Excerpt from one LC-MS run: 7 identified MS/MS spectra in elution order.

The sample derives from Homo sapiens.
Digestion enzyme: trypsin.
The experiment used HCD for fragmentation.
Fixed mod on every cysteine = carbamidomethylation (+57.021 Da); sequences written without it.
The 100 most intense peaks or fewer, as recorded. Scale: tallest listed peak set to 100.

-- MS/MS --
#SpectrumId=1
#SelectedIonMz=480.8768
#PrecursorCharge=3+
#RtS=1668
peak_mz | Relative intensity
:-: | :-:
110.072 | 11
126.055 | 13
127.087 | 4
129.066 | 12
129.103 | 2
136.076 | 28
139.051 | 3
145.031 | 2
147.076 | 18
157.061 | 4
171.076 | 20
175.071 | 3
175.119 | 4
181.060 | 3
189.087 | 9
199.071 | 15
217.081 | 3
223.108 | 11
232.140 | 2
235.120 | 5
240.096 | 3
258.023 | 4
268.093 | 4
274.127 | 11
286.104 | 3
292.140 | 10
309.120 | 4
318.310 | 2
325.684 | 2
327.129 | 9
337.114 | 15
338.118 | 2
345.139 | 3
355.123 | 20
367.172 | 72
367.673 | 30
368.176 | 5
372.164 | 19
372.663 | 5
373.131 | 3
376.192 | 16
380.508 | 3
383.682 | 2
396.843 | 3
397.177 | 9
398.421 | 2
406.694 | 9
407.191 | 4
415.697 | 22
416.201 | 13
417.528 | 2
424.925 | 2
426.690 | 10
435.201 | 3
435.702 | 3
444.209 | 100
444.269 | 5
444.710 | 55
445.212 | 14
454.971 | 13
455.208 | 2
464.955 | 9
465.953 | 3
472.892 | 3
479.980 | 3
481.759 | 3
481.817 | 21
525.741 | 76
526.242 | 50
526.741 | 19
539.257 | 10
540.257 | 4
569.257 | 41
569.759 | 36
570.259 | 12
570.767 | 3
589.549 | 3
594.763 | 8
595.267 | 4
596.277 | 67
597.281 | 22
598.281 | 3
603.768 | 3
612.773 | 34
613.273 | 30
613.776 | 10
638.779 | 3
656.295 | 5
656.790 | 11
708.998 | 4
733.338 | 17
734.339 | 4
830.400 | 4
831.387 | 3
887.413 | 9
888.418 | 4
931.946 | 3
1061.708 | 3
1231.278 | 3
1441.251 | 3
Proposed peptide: Q[+0.9840]SSSYGPHGYGSGR
Match confidence: 99%
Alternatives: n/a
Marked peaks: imm(H) (110.072); imm(Y) (136.076); int SS-CO (147.076); int SS-H2O (157.061); int SS (175.071); y1 (175.119); a2 (189.087); b2-H2O (199.071); b2 (217.081); y2 (232.140); int PH (235.120); b3-H2O (286.104); int GPH (292.140); y7++ (367.172); y7++ M+1 (367.673); y7++ M+2 (368.176); b4-H2O (373.131); y4 (376.192); y8-H2O++ (406.694); y8++ (415.697); y8++ M+1 (416.201); y9-H2O++ (435.201); y9-NH3++ (435.702); y9++ (444.209); y9++ M+1 (444.710); y9++ M+2 (445.212); y10++ (525.741); y10++ M+1 (526.242); y10++ M+2 (526.741); y5 (539.257); y5 M+1 (540.257); y11++ (569.257); y11++ M+1 (569.759); y11++ M+2 (570.259); y6 (596.277); y6 M+1 (597.281); y6 M+2 (598.281); y12-H2O++ (603.768); y12++ (612.773); y12++ M+1 (613.273); y12++ M+2 (613.776); y13++ (656.295); y7 (733.338); y7 M+1 (734.339); y8 (830.400); y9 (887.413); y9 M+1 (888.418)

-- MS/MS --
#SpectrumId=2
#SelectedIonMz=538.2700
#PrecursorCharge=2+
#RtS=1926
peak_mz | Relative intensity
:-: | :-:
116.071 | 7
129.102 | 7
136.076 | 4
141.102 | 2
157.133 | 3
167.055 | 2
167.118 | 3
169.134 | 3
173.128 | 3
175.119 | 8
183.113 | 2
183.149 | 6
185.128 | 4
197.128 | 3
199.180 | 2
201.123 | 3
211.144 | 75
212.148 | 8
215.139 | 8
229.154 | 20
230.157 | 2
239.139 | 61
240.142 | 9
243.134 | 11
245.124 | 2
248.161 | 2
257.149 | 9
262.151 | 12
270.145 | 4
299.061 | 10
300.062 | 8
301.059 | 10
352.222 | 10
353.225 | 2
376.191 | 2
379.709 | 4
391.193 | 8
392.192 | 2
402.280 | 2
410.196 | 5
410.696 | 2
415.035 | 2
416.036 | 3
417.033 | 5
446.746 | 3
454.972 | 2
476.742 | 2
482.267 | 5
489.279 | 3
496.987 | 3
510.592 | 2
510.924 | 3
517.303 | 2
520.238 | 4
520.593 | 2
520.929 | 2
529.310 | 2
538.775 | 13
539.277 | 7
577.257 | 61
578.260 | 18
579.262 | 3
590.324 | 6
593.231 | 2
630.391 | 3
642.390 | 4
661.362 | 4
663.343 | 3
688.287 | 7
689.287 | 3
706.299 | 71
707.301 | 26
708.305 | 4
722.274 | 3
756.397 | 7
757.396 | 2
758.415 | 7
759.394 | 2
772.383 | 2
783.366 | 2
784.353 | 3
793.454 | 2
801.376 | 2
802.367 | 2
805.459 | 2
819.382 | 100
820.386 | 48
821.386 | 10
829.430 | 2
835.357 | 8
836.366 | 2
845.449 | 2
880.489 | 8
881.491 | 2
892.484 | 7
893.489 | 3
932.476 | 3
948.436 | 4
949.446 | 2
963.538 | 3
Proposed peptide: [+42.0106]-TLLEGEESR
Match confidence: 99%
Alternatives: n/a
Marked peaks: a1 (116.071); y1 (175.119); int LE-CO (215.139); a2 (229.154); a2 M+1 (230.157); b2-H2O (239.139); b2-H2O M+1 (240.142); int LE (243.134); y2-NH3 (245.124); b2 (257.149); y2 (262.151); b3-H2O (352.222); b3-H2O M+1 (353.225); y3 (391.193); y7++ (410.196); y7++ M+1 (410.696); y4 (520.238); y5 (577.257); y5 M+1 (578.260); y5 M+2 (579.262); y6-H2O (688.287); y6-H2O M+1 (689.287); y6 (706.299); y6 M+1 (707.301); y6 M+2 (708.305); y7-H2O (801.376); y7 (819.382); y7 M+1 (820.386); y7 M+2 (821.386); y8 (932.476)

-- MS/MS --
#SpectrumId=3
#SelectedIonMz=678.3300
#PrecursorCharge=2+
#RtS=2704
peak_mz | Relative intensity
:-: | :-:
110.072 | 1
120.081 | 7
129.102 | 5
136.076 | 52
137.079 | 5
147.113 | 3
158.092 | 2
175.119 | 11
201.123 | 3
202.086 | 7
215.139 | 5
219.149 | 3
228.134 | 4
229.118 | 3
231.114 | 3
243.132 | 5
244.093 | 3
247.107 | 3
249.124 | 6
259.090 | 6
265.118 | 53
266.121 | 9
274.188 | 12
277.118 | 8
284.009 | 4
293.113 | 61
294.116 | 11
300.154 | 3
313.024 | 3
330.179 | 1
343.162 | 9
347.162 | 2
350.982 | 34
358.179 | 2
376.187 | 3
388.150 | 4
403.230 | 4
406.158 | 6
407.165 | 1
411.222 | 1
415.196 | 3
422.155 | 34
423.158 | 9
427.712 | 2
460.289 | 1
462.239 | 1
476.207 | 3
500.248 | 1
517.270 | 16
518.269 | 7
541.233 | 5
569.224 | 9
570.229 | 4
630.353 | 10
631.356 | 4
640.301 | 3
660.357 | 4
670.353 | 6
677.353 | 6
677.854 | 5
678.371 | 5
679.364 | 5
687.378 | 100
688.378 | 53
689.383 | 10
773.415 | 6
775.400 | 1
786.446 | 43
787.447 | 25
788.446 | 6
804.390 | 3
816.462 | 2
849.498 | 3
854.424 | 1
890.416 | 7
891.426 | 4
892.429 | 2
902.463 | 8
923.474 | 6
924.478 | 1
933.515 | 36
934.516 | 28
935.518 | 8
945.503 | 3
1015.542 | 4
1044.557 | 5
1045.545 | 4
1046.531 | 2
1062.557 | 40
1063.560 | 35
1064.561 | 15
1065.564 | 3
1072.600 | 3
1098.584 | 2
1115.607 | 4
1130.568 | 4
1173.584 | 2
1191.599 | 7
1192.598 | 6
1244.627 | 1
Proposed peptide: YEEFVGLNEVR via the M+1 peak
Match confidence: 90%
Alternatives: n/a
Marked peaks: imm(F) (120.081); imm(Y) (136.076); imm(Y) M+1 (137.079); y1-NH3 (158.092); y1 (175.119); int EV-CO (201.123); int LN (228.134); int EV (229.118); int NE (244.093); int EF-CO (249.124); int EE (259.090); a2 (265.118); a2 M+1 (266.121); y2 (274.188); int EF (277.118); b2 (293.113); b2 M+1 (294.116); int NEV (343.162); int EFV-H2O (358.179); int EFV (376.187); int EEF-H2O (388.150); y3 (403.230); int EEF (406.158); int EEF M+1 (407.165); b3 (422.155); b3 M+1 (423.158); y4-NH3 (500.248); y4 (517.270); y4 M+1 (518.269); a4 (541.233); b4 (569.224); b4 M+1 (570.229); y5 (630.353); y5 M+1 (631.356); y6-NH3 (670.353); y6 (687.378); y6 M+1 (688.378); y6 M+2 (689.383); y7 (786.446); y7 M+1 (787.447); y7 M+2 (788.446); y8 (933.515); y8 M+1 (934.516); y8 M+2 (935.518); y9 (1062.557); y9 M+1 (1063.560); y9 M+2 (1064.561); y9 M+3 (1065.564); y10-H2O (1173.584); y10 (1191.599); y10 M+1 (1192.598)

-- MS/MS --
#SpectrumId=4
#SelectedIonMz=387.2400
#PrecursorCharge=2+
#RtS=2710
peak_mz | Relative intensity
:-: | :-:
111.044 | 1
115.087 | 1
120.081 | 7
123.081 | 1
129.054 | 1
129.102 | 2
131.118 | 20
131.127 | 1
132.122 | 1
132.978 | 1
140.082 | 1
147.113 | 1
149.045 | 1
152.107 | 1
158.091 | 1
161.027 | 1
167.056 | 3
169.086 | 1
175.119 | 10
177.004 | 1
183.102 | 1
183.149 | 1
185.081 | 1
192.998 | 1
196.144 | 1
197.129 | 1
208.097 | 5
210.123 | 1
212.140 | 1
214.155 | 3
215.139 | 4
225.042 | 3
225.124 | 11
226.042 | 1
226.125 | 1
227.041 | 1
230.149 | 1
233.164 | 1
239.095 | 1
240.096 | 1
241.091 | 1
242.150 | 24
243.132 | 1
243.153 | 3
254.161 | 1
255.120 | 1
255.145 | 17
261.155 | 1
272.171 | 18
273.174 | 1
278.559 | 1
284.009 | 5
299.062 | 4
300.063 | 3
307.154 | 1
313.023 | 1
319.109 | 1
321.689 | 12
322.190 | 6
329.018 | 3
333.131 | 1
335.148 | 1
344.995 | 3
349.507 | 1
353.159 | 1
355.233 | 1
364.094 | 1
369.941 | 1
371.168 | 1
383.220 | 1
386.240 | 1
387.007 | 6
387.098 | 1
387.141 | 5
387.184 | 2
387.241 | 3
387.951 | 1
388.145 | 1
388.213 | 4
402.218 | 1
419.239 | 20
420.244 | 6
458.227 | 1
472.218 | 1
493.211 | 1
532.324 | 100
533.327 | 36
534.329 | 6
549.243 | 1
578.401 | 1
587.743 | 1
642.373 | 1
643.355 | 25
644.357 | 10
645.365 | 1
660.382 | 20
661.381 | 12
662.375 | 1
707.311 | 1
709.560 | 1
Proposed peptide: LQLFPR
Match confidence: 85%
Alternatives: n/a
Marked peaks: imm(F) (120.081); y1-NH3 (158.091); y1 (175.119); a2 (214.155); b2-NH3 (225.124); b2-NH3 M+1 (226.125); b2 (242.150); b2 M+1 (243.153); y2-H2O (254.161); y2-NH3 (255.145); y2 (272.171); y2 M+1 (273.174); b3 (355.233); y3 (419.239); y3 M+1 (420.244); y4 (532.324); y4 M+1 (533.327); y4 M+2 (534.329); y5-NH3 (643.355); y5-NH3 M+1 (644.357); y5-NH3 M+2 (645.365); y5 (660.382); y5 M+1 (661.381)

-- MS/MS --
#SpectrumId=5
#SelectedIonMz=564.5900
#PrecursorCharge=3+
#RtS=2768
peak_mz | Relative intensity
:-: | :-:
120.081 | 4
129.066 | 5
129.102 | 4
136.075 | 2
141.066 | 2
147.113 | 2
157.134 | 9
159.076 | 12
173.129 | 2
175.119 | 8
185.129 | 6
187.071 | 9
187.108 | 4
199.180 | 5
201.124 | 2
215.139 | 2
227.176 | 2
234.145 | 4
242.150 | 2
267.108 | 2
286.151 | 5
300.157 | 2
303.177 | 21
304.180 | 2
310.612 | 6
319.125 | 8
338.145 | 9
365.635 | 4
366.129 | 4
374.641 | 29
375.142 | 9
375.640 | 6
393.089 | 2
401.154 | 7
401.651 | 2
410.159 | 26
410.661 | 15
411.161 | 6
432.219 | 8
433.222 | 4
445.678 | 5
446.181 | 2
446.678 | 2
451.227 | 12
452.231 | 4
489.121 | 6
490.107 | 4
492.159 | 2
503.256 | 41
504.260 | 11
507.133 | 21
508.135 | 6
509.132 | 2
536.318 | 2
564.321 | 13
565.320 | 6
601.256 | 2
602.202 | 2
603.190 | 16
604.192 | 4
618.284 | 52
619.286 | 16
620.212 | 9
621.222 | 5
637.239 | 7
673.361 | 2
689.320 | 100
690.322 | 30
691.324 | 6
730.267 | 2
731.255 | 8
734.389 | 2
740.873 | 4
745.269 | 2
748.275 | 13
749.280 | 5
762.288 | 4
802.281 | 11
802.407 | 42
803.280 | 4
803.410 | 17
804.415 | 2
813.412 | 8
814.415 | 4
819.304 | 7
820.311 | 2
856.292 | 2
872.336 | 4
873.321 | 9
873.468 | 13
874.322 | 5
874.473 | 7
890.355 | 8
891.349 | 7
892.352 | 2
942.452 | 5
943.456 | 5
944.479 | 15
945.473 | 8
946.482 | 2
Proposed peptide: Q[+0.9840]CADLETAIADAEQR
Match confidence: 98%
Alternatives: n/a
Marked peaks: int AI-CO (157.134); int AD-CO (159.076); y1 (175.119); int AI (185.129); int AD (187.071); y2-NH3 (286.151); int ADL (300.157); y2 (303.177); y2 M+1 (304.180); y3 (432.219); y3 M+1 (433.222); y4 (503.256); y4 M+1 (504.260); y5-NH3 (601.256); y5 (618.284); y5 M+1 (619.286); y6 (689.320); y6 M+1 (690.322); y6 M+2 (691.324); y7 (802.407); y7 M+1 (803.410); y7 M+2 (804.415); b8-H2O (872.336); b8-NH3 (873.321); b8-NH3 M+1 (874.322); b8 (890.355)

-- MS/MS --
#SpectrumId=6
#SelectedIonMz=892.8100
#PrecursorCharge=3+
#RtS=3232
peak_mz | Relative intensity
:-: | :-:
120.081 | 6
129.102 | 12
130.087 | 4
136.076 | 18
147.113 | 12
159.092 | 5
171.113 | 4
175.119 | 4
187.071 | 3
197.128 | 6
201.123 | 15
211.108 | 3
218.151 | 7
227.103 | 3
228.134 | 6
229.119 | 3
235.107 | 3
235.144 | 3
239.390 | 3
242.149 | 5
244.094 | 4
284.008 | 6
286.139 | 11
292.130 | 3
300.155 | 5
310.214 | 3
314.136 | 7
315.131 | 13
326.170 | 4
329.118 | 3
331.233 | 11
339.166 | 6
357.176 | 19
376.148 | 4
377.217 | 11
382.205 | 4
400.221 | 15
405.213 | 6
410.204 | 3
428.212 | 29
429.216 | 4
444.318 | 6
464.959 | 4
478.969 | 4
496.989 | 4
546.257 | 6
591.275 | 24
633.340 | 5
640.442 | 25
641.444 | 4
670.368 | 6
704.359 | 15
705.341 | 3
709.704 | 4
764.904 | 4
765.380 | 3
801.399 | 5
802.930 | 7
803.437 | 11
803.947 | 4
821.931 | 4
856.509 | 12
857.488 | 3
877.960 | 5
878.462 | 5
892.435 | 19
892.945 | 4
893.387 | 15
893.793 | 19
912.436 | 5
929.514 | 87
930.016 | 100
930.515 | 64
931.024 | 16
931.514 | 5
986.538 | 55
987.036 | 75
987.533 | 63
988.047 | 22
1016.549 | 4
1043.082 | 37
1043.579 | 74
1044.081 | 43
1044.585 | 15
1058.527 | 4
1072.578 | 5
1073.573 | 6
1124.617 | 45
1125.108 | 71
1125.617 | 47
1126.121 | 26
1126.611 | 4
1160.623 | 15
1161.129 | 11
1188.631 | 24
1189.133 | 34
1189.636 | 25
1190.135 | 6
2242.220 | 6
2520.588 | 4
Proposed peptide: ADLGAYLNPRPPAPEAWSEPVLLAK via the M+1 peak
Match confidence: 90%
Alternatives: n/a
Marked peaks: y1-H2O (129.102); y1-NH3 (130.087); imm(Y) (136.076); y1 (147.113); imm(W) (159.092); int LG (171.113); b2 (187.071); int PV (197.128); y2-NH3 (201.123); y2 (218.151); int PE (227.103); int LN (228.134); int DL (229.119); int AY (235.107); int LGA (242.149); int DLG (286.139); int GAY (292.130); b3 (300.155); int PVL (310.214); int SEP (314.136); int EPV (326.170); y3 (331.233); b4-H2O (339.166); b4 (357.176); a5 (400.221); int LGAY (405.213); b5-H2O (410.204); b5 (428.212); b5 M+1 (429.216); y4 (444.318); b6 (591.275); b12++ (633.340); y6 (640.442); y6 M+1 (641.444); y12++ (670.368); b7 (704.359); y15++ (802.930); y15++ M+1 (803.437); y8 (856.509); y17++ (929.514); y17++ M+1 (930.016); y17++ M+2 (930.515); y17++ M+3 (931.024); y18++ (986.538); y18++ M+1 (987.036); y18++ M+2 (987.533); y19++ (1043.082); y19++ M+1 (1043.579); y19++ M+2 (1044.081); y19++ M+3 (1044.585); b20-NH3++ (1058.527); y20++ (1124.617); y22++ (1188.631); y22++ M+1 (1189.133); y22++ M+2 (1189.636); y22++ M+3 (1190.135)

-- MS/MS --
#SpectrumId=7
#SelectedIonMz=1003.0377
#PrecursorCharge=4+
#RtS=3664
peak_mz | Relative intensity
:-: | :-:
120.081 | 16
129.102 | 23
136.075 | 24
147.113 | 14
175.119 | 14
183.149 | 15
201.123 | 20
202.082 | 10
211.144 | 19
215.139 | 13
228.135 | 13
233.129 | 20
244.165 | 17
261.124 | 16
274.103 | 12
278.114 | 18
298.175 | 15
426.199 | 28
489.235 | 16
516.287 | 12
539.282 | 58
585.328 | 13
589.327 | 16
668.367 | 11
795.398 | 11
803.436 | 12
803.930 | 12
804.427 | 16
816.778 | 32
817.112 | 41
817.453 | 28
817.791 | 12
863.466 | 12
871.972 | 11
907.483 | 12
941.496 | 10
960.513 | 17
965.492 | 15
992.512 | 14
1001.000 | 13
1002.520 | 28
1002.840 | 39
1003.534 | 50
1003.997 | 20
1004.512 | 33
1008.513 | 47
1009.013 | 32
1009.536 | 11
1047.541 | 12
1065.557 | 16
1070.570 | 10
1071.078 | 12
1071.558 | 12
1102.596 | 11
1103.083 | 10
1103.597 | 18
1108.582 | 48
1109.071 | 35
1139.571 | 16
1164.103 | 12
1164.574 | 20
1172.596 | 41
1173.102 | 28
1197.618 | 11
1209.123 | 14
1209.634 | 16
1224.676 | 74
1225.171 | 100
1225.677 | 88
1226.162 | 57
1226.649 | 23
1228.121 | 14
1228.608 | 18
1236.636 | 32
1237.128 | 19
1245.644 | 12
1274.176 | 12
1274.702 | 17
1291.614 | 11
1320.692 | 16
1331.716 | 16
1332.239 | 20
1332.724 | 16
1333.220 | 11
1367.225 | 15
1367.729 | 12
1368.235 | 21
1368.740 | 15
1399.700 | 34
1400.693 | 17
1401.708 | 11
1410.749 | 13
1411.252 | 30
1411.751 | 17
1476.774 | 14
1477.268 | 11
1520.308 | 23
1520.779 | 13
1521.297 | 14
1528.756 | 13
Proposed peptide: ATPLSSTVTLSMSADVPLVVEYKIADMGHLKYYLAPK
Match confidence: 90%
Alternatives: n/a
Marked peaks: y1-H2O (129.102); imm(Y) (136.075); y1 (147.113); y2 (244.165); int SAD (274.103); y3-NH3 (298.175); b6-H2O (539.282); y21+++ (816.778); y21+++ M+1 (817.112); y21+++ M+2 (817.453); y21+++ M+3 (817.791); y21++ (1224.676); y21++ M+1 (1225.171); y21++ M+2 (1225.677); y11 (1320.692); y23++ (1331.716); y24++ (1367.225); y24++ M+1 (1367.729); y24++ M+2 (1368.235); y24++ M+3 (1368.740); b27++ (1410.749); b27++ M+1 (1411.252); b27++ M+2 (1411.751)